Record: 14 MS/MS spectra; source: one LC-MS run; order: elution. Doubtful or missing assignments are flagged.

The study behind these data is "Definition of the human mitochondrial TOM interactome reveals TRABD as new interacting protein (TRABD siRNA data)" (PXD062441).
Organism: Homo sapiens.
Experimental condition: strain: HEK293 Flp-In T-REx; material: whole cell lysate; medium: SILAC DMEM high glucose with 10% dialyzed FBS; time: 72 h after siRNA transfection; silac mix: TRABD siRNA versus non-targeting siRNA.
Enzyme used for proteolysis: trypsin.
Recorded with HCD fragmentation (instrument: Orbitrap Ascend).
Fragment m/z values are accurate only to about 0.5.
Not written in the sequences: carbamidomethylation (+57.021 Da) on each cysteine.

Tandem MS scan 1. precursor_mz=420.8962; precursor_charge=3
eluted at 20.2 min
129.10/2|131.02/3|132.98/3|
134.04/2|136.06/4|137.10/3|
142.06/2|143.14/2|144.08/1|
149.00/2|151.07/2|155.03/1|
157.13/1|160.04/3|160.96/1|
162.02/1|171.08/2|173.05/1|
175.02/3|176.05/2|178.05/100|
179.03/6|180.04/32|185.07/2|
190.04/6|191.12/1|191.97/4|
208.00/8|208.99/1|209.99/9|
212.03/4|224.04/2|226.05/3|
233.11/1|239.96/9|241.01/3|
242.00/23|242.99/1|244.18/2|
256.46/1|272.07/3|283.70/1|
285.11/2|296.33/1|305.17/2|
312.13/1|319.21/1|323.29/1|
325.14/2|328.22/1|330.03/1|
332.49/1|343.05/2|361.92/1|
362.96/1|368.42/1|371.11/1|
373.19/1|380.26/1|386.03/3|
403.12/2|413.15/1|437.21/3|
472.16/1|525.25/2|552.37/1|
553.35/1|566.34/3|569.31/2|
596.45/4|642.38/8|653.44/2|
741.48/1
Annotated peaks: {"y2": 226.05, "y3": 325.14, "y5": 525.25, "y6": 596.45, "b4": 437.21, "b5": 566.34, "y2-H2O": 208.00}
Candidate sequences:
- ADK(+8)NEVAAEVAK(+8) - 0.55
- none of these - 0.45

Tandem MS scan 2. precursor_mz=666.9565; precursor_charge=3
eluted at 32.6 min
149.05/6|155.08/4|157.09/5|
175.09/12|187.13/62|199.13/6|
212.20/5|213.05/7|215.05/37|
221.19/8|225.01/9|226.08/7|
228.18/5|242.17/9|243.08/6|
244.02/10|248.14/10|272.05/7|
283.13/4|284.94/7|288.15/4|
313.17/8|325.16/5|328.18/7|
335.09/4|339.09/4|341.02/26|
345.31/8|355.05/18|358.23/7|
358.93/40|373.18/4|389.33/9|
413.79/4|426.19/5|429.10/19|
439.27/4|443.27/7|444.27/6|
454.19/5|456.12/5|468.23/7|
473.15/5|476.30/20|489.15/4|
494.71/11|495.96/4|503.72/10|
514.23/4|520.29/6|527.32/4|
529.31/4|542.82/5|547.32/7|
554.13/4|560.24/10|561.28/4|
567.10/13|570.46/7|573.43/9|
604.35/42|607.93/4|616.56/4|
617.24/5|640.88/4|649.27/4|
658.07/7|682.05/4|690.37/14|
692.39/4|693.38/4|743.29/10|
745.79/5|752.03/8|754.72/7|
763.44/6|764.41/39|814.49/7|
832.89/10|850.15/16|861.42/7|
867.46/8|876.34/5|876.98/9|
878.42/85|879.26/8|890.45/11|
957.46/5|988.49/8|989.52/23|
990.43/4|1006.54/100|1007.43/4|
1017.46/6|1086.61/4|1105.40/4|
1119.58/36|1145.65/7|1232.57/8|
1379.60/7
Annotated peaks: {"y1": 155.08, "y2": 212.20, "y3": 313.17, "y4(2+)": 215.05, "y5": 529.31, "y6": 692.39, "y7": 763.44, "y9": 957.46, "y11": 1145.65, "y11(2+)": 573.43, "y12": 1232.57, "y13": 1379.60, "y13(2+)": 690.37, "y14(3+)": 503.72, "y16(2+)": 832.89, "b2": 248.14, "b3": 335.09, "b5-H2O": 473.15}
Candidate sequences:
- SCSGVEFSTSGHAYTDTGK(+8) - 0.90
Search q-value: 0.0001
Taxon: Homo sapiens

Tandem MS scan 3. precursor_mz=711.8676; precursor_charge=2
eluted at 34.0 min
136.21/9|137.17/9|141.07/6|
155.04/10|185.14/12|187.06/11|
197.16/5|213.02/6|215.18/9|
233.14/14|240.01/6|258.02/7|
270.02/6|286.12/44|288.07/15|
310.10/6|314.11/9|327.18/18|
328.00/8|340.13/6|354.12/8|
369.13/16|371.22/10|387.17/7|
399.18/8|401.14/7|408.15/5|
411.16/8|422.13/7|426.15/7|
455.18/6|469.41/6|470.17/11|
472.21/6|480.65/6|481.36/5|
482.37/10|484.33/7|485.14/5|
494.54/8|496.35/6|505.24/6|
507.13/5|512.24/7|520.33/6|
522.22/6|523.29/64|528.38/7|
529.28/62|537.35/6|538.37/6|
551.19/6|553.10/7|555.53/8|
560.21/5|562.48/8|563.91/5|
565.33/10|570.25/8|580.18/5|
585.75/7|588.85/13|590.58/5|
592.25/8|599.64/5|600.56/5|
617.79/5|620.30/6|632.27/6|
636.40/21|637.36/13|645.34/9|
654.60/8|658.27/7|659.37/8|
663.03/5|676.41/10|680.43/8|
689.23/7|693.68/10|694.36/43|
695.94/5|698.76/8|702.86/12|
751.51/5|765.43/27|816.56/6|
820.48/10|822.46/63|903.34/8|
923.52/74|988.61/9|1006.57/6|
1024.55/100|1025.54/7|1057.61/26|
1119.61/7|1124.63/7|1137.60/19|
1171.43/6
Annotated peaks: {"y1": 155.04, "y3": 327.18, "y5": 523.29, "y6": 637.36, "y7": 694.36, "y8": 765.43, "y9": 822.46, "y10": 923.52, "y11": 1024.55, "y12": 1137.60, "b2": 187.06, "b3": 286.12, "b4": 399.18, "b7": 658.27, "y4-H2O": 408.15, "y5-H2O": 505.24, "y6-NH3": 620.30, "y11-H2O": 1006.57, "y12-H2O": 1119.61, "b5-H2O": 482.37, "a4": 371.22, "a5": 472.21, "y14(2+) or y7-H2O": 676.41, "precursor-H2O(2+)": 702.86, "y11 13C": 1025.54}
Candidate sequences:
- ADVLTTGAGNPVGDK(+8) - 0.99
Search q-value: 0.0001
Taxon: Homo sapiens

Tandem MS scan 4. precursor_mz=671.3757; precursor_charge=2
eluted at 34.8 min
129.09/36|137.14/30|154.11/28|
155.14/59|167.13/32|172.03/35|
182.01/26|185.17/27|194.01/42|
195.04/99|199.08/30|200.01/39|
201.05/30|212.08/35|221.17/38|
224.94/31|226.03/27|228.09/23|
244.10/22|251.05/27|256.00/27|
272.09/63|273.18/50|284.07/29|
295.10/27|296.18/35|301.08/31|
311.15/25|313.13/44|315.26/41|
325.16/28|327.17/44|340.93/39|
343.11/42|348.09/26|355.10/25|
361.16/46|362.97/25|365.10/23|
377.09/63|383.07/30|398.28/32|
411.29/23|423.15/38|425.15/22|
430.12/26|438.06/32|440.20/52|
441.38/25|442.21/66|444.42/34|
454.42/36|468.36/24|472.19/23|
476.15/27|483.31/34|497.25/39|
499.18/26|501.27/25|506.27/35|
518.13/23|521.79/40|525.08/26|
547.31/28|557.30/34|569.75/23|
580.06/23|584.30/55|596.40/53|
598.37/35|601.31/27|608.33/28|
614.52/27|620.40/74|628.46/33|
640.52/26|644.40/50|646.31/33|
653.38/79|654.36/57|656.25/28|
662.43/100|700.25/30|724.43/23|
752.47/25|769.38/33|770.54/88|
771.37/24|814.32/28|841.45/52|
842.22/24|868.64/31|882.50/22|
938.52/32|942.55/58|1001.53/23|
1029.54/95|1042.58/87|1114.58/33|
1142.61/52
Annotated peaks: {"y1": 155.14, "y2": 212.08, "y3": 311.15, "y4": 398.28, "y5": 497.25, "y6": 598.37, "y8": 770.54, "y9": 841.45, "y10": 942.55, "y11": 1029.54, "y12": 1142.61, "b2": 200.01, "b3": 313.13, "b5": 501.27, "y1-H2O": 137.14, "b2-H2O": 182.01, "b3-H2O": 295.10, "b3-NH3": 296.18, "b4-NH3": 383.07, "b7-NH3": 656.25, "a2": 172.03, "precursor-H2O(2+)": 662.43, "y8 13C": 771.37}
Candidate sequences:
- QALSTATATVSVGK(+8) - 0.99
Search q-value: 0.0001
Taxon: Homo sapiens

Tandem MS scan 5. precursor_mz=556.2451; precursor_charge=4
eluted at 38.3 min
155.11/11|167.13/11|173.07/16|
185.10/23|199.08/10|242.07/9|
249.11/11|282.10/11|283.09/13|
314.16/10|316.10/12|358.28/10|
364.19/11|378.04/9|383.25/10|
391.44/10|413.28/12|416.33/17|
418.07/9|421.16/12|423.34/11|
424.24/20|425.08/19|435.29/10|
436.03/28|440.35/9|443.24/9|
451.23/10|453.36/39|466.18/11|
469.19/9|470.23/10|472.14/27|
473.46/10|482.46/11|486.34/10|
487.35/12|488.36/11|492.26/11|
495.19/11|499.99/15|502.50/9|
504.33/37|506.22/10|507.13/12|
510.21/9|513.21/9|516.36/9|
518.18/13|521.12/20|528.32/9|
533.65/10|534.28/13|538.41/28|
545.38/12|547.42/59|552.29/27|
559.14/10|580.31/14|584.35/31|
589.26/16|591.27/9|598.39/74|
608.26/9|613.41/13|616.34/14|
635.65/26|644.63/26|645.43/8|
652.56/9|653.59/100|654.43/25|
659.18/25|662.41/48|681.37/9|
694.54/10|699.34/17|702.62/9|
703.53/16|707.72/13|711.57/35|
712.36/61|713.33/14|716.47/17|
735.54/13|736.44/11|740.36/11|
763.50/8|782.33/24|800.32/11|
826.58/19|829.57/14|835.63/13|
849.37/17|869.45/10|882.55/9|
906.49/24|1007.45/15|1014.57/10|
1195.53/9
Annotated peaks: {"y1": 185.10, "y2": 316.10, "y3": 453.36, "y5": 712.36, "y6": 849.37, "y7": 906.49, "y8": 1007.45, "y8(2+)": 504.33, "y10": 1195.53, "y10(2+)": 598.39, "y11(2+)": 662.41, "y12(2+)": 711.57, "b4": 423.34, "b6": 699.34, "b7": 800.32, "b11(2+)": 608.26, "b12(2+)": 659.18, "y3-H2O": 435.29, "b7-H2O": 782.33, "b5-H2O or y4-H2O": 534.28, "y4 or b5": 552.29, "y5 13C": 713.33}
Candidate sequences:
- YGDSEFTVQSTTGHCVHMR(+10) - 0.99
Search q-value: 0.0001
Taxon: Homo sapiens

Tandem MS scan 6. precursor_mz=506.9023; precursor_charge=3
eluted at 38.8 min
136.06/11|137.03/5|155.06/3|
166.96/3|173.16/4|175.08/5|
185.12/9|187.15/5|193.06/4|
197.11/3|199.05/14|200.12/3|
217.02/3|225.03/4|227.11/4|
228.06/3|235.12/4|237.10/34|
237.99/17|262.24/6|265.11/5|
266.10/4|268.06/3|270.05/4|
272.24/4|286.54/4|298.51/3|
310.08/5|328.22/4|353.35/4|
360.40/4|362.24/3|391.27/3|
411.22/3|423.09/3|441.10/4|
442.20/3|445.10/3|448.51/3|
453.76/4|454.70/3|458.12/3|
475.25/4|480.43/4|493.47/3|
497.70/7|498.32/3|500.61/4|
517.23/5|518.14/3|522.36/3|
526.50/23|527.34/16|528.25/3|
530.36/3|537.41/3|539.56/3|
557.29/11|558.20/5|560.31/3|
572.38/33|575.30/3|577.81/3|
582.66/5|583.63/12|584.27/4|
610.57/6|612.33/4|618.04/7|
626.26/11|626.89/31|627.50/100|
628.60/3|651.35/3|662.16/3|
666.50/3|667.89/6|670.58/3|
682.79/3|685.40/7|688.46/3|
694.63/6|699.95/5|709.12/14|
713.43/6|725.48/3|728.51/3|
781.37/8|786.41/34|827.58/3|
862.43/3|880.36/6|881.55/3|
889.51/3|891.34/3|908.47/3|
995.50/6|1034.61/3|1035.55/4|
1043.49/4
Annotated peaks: {"y5": 557.29, "y7": 781.37, "y8": 880.36, "y9": 1043.49, "y10(2+)": 572.38, "b2": 262.24, "Imm-Y": 136.06, "y5 13C": 558.20, "y8 13C": 881.55}
Candidate sequences:
- FNLTYVSHDGDDK(+8) - 0.90
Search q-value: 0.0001
Taxon: Homo sapiens

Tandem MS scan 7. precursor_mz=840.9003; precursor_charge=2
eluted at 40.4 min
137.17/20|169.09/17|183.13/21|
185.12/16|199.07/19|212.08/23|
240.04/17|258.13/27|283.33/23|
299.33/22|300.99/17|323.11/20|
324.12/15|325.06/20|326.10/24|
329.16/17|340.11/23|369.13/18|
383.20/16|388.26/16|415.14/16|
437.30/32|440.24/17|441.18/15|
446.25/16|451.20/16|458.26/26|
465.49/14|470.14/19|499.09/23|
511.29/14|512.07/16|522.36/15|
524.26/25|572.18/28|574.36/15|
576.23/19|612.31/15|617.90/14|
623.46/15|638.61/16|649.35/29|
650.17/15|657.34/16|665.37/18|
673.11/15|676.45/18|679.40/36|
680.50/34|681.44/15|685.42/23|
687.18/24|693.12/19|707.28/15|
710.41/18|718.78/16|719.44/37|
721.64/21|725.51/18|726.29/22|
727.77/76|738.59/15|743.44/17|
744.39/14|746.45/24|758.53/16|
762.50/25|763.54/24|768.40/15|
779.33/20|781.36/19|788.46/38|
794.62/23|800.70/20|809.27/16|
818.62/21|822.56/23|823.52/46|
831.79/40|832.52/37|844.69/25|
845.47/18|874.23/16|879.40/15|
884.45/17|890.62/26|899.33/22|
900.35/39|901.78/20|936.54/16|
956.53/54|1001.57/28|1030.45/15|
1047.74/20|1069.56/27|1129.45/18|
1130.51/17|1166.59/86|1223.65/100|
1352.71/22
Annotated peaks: {"y3": 323.11, "y4": 437.30, "y6": 657.34, "y7": 744.39, "y9": 956.53, "y10": 1069.56, "y11": 1166.59, "y12": 1223.65, "y13": 1352.71, "b3": 258.13, "b4": 329.16, "b5": 458.26, "b7": 612.31, "y1-H2O": 137.17, "b2-H2O": 169.09, "b3-H2O": 240.04, "b5-H2O": 440.24, "b8-H2O": 707.28, "precursor-H2O(2+)": 831.79}
Candidate sequences:
- EGAAEGPLDPSGYNPAK(+8) - 0.99
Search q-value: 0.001
Taxon: Homo sapiens

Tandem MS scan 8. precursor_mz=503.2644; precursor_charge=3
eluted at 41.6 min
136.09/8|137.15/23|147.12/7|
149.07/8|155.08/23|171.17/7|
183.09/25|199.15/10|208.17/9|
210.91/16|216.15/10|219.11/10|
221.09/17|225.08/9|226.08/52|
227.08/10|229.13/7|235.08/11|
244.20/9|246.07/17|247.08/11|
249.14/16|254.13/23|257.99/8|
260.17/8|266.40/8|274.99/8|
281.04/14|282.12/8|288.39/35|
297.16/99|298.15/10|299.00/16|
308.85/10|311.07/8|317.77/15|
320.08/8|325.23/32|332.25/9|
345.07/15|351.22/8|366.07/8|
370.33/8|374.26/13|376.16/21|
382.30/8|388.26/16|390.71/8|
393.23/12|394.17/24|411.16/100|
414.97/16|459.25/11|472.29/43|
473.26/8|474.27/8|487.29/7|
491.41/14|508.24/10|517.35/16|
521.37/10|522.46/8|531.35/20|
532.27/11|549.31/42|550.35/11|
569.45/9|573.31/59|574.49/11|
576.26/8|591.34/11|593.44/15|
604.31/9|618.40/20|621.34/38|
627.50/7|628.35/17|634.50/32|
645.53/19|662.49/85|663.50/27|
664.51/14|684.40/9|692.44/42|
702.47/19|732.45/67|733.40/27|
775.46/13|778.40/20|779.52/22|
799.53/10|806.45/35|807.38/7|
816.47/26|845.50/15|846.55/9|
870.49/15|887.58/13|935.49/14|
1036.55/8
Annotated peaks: {"y1": 155.08, "y2": 226.08, "y3": 325.23, "y4": 472.29, "y5": 573.31, "y6": 702.47, "y7": 816.47, "y10(2+)": 549.31, "b3": 411.16, "b4": 508.24, "b5": 621.34, "b5(2+)": 311.07, "b6": 692.44, "b7": 806.45, "b8": 935.49, "b9": 1036.55, "y1-H2O": 137.15, "y2-H2O": 208.17, "a2": 246.07, "y4 13C": 473.26, "y5 13C": 574.49, "b7 13C": 807.38}
Candidate sequences:
- CLHPLANETFVAK(+8) - 0.85
- CHLPLANETFVAK(+8) - 0.15
The order of two neighbouring residues is in doubt.
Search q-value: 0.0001
Taxon: Homo sapiens

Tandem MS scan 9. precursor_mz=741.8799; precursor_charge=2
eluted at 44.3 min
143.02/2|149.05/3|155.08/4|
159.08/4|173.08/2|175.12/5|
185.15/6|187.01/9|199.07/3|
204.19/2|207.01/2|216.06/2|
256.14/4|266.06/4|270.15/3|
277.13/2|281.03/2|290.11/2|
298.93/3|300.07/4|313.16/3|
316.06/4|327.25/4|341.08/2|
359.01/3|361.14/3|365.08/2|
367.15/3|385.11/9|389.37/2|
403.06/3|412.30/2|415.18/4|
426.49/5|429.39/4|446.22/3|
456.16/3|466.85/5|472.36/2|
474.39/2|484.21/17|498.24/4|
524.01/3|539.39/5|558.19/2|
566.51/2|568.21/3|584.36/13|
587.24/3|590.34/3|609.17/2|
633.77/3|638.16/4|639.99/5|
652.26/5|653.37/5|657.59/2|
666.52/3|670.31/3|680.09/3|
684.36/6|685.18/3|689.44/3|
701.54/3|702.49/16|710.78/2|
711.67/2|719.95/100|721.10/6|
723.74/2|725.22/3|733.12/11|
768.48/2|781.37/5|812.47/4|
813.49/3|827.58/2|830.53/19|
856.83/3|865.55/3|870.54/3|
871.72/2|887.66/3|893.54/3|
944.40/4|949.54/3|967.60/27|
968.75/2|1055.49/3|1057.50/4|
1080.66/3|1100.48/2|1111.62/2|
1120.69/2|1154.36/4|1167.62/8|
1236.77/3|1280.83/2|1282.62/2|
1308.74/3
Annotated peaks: {"y1": 185.15, "y2": 313.16, "y4": 539.39, "y5": 702.49, "y6": 830.53, "y7": 967.60, "y7(2+)": 484.21, "y8": 1080.66, "y9": 1167.62, "y9(2+)": 584.36, "b2": 187.01, "b3": 316.06, "b6": 653.37, "b7": 781.37, "b8": 944.40, "b9": 1057.50, "b4-H2O": 385.11, "b5-H2O": 498.24, "a2": 159.08, "precursor-H2O(2+)": 733.12, "y7 13C": 968.75}
Candidate sequences:
- DAESIHQYLLQR(+10) - 0.99
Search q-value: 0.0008
Taxon: Homo sapiens

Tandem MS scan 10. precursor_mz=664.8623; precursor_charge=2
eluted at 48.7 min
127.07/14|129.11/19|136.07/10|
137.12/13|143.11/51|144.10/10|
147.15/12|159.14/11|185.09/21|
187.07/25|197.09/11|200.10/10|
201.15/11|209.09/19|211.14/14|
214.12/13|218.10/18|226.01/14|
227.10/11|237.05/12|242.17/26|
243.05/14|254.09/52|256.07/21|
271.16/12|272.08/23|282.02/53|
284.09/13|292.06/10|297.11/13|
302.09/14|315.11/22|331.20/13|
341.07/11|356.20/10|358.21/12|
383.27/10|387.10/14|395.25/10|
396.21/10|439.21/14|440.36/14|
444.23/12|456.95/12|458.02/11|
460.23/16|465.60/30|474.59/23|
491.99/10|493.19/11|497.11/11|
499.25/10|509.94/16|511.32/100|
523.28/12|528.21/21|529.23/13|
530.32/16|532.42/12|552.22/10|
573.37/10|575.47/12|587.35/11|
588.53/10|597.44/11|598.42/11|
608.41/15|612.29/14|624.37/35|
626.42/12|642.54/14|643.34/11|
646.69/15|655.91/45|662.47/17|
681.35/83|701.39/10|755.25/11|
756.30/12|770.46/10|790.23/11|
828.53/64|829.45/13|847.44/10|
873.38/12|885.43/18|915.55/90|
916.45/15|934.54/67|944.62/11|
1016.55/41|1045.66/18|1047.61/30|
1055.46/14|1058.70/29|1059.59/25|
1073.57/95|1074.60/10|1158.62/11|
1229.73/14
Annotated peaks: {"y1": 185.09, "y4": 511.32, "y5": 624.37, "y6": 681.35, "y7": 828.53, "y8": 915.55, "y9": 1016.55, "y10": 1073.57, "y12": 1229.73, "b3": 256.07, "a2": 129.11, "b5-H2O or y3-H2O": 396.21, "precursor-H2O(2+)": 655.91, "y7 13C": 829.45, "y8 13C": 916.45, "y10 13C": 1074.60}
Candidate sequences:
- VGVGTSFGLPQTR(+10) - 0.99
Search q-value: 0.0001
Taxon: Homo sapiens

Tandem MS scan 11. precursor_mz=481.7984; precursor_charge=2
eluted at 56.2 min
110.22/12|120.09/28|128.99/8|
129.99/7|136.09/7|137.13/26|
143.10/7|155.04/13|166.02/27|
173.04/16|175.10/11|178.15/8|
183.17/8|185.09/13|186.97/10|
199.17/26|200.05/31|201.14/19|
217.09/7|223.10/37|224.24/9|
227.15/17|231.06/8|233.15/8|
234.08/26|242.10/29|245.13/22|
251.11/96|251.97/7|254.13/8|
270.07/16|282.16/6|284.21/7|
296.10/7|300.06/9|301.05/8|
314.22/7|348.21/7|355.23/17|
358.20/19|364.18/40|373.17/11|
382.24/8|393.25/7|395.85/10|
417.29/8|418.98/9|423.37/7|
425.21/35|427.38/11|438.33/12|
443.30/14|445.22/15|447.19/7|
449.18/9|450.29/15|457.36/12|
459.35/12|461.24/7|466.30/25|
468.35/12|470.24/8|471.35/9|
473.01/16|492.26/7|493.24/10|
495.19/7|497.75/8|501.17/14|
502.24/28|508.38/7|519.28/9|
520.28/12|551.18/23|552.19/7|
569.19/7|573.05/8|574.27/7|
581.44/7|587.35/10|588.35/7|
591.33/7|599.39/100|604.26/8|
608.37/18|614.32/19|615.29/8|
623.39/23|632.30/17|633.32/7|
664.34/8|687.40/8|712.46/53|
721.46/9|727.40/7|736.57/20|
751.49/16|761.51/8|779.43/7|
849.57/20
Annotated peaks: {"y1": 155.04, "y2": 242.10, "y3": 355.23, "y4": 502.24, "y5": 599.39, "y6": 712.46, "y7": 849.57, "y7(2+)": 425.21, "b2": 251.11, "b3": 364.18, "b4": 461.24, "b5": 608.37, "b6": 721.46, "y1-H2O": 137.13, "y5-H2O": 581.44, "b2-H2O": 233.15, "b4-H2O": 443.30, "a2": 223.10, "precursor-H2O(2+)": 473.01, "Imm-F": 120.09}
Candidate sequences:
- IHIPFISK(+8) - 0.99
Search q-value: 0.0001
Taxon: Homo sapiens

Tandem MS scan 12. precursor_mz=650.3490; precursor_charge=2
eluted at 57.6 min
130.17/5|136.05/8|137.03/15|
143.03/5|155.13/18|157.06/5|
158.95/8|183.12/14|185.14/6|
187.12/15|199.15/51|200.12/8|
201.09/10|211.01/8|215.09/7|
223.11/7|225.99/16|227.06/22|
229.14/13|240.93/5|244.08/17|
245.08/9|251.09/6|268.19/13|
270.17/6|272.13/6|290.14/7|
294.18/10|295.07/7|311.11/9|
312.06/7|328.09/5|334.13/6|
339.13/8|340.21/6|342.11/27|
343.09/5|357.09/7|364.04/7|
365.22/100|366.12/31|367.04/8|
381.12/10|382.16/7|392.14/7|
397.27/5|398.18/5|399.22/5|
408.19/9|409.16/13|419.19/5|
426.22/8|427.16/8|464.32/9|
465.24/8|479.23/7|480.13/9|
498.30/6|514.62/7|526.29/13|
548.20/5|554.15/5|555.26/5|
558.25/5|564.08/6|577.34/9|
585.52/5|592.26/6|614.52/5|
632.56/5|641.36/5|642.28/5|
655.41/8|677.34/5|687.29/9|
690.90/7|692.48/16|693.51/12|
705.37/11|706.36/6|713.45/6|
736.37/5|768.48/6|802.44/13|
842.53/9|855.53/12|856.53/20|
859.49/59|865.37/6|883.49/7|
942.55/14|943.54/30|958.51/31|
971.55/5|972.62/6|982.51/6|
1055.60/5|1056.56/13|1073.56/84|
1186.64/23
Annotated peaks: {"y1": 155.13, "y2": 268.19, "y3": 397.27, "y4": 526.29, "y5": 655.41, "y6": 802.44, "y7": 859.49, "y8": 958.51, "y9": 1073.56, "y10": 1186.64, "b2": 227.06, "b3": 342.11, "b5": 498.30, "y1-H2O": 137.03, "y2-NH3": 251.09, "y9-H2O": 1055.60, "a2": 199.15, "precursor-H2O(2+)": 641.36}
Candidate sequences:
- ILDVGFEEELK(+8) - 0.99
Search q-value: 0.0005
Taxon: Homo sapiens

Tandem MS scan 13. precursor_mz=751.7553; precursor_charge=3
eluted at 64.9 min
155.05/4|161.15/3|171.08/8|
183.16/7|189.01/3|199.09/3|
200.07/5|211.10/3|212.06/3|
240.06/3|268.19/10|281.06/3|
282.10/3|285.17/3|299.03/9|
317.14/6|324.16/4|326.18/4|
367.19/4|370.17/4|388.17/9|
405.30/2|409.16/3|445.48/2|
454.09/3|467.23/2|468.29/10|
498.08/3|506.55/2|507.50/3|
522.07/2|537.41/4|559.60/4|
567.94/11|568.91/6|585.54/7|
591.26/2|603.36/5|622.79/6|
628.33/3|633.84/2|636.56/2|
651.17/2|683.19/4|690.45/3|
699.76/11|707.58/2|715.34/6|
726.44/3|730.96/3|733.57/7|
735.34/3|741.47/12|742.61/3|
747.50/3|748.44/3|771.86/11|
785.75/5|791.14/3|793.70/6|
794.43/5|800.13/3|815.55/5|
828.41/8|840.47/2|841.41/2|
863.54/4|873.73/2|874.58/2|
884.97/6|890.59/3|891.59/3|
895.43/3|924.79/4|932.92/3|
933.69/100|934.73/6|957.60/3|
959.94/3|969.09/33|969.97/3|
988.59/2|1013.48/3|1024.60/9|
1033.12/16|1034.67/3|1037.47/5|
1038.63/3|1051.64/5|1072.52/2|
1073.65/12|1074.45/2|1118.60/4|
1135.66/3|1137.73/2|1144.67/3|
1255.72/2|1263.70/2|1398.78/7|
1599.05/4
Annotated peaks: {"y1": 155.05, "y2": 268.19, "y3": 367.19, "y4": 468.29, "y10": 1051.64, "y12": 1263.70, "y13(2+)": 715.34, "y14(2+)": 771.86, "y15(2+)": 828.41, "y17(2+)": 933.69, "y18(2+)": 969.09, "y19(2+)": 1033.12, "b2": 189.01, "b3": 317.14, "b4": 388.17, "b14(2+)": 730.96, "b2-H2O": 171.08, "b3-H2O": 299.03, "b4-H2O": 370.17, "b5-H2O": 467.23, "a2": 161.15}
Candidate sequences:
- STQAPLIIR(+10)PDSGNPLDTVLK(+8) - 0.99
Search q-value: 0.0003
Taxon: Homo sapiens

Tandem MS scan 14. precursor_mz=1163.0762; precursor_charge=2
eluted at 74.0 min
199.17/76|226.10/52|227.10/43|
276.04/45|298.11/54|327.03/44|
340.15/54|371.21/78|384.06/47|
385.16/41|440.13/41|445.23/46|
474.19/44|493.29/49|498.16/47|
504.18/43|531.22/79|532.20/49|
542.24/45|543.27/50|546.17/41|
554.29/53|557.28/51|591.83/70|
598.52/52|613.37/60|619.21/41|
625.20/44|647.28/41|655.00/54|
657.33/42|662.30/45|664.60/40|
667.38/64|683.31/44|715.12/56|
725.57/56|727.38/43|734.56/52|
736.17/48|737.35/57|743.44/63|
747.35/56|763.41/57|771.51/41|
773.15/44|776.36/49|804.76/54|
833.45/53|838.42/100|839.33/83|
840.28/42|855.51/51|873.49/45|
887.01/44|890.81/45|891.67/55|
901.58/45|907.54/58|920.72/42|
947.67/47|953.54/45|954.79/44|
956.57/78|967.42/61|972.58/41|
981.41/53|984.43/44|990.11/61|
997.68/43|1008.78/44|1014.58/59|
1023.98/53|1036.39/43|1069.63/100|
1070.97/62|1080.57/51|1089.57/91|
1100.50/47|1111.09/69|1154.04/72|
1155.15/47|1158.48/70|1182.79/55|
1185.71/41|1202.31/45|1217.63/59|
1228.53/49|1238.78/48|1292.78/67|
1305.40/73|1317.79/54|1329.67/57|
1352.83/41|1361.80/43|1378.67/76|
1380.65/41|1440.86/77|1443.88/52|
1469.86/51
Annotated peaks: {"y3": 371.21, "y5": 543.27, "y7": 727.38, "y8": 855.51, "y9": 956.57, "y10": 1069.63, "y11": 1182.79, "y13": 1440.86, "y20(2+)": 1089.57, "b9": 1014.58, "precursor-H2O(2+)": 1154.04}
Candidate sequences:
- FPEDGPELEEILTQLATADAR(+10) - 0.99
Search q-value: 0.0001
Taxon: Homo sapiens